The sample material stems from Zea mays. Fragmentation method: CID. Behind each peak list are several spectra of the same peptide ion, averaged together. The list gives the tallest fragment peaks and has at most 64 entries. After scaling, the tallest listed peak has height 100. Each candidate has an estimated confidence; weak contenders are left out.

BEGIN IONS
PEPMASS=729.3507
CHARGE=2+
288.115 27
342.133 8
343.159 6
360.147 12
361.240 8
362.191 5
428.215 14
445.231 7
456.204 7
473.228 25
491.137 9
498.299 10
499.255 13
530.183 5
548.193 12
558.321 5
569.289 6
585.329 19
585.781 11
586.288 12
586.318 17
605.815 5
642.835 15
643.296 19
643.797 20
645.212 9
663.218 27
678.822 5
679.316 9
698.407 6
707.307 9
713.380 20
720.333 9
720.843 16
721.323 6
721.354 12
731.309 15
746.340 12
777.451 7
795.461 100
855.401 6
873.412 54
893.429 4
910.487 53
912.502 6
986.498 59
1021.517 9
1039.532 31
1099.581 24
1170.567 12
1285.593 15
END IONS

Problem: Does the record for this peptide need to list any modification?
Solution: No, none to report.

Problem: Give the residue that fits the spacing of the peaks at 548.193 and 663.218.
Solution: That is a gap of 115.025, so it matches aspartate (D) (residue mass 115.027).

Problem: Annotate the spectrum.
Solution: 361.240: y3, 498.299: y4, 585.329: y5, 698.407: y6, 795.461: y7, 910.487: y8, 1039.532: y9, 1170.567: y10, 585.781: y10 2+, 1285.593: y11, 643.296: y11 2+, 678.822: y12 2+, 288.115: b3, 548.193: b5, 663.218: b6, 777.451: y7-H2O, 1021.517: y9-H2O, 530.183: b5-H2O, 645.212: b6-H2O, 720.333: prec-H2O 2+, 491.137: int(DMED), 586.288: y10 2+ isotope, 643.797: y11 2+ isotope, 720.843: prec-H2O 2+ isotope, 721.354: prec-H2O 2+ 2nd isotope

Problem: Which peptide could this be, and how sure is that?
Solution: TADMEDPISHTLK 0.99

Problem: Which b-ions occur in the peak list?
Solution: b3, b5 and b6.